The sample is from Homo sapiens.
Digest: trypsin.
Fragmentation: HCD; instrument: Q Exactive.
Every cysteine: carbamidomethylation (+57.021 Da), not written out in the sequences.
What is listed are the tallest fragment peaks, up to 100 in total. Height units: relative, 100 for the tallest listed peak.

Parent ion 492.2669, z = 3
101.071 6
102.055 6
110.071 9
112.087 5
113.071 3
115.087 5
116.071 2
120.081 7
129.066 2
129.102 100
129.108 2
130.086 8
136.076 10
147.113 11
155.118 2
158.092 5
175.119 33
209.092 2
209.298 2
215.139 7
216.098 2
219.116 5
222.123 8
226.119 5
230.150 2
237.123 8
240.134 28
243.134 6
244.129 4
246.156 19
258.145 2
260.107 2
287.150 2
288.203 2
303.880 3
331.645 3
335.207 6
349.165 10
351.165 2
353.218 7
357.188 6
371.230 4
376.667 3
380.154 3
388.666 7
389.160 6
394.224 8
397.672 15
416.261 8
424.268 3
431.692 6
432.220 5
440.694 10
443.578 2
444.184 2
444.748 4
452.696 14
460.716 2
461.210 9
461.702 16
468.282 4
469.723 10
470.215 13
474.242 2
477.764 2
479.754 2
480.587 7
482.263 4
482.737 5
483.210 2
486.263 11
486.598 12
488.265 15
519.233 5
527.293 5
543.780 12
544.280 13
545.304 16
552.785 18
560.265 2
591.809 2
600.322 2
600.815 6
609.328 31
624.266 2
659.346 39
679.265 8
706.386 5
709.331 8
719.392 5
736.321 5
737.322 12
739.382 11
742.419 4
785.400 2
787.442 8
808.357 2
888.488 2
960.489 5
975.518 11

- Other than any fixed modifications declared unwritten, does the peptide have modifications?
  Modifications to report: none.

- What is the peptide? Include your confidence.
  EKIESTKNEQLR
How sure: secure

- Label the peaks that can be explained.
  175.119 is y1 +R, 288.203 is y2 +L, 416.261 is y3 +Q, 545.304 is y4 +E, 659.346 is y5 +N, 787.442 is y6 +K, 394.224 is y6++, 888.488 is y7 +T, 444.748 is y7++, 975.518 is y8 +S, 488.265 is y8++, 552.785 is y9++ +E, 609.328 is y10++ +I, 258.145 is b2 +EK, 371.230 is b3 +I, 158.092 is y1-NH3, 527.293 is y4-H2O, 479.754 is y8-NH3++, 543.780 is y9-H2O++, 600.322 is y10-H2O++, 600.815 is y10-NH3++, 240.134 is b2-H2O, 353.218 is b3-H2O, 482.263 is b4-H2O, 102.055 is a1, 230.150 is a2, 486.263 is p-H2O+++, 101.071 is imm Q, 112.087 is imm R-NH3, 486.598 is p-H2O+++ isotope, 544.280 is y9-H2O++ isotope

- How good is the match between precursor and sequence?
  From the calculated m/z, 492.2669, an error of +0.1 ppm follows.

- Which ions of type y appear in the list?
  y1, y2, y3, y4, y5, y6, y7, y8, y9 and y10.

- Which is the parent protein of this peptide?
  Guanylate-binding protein 4 (GBP4, Q96PP9), residues 595 to 606.

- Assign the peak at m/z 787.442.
  At m/z 787.442 the ion is y6, which denotes the last 6 residues (KNEQLR), charge 1+.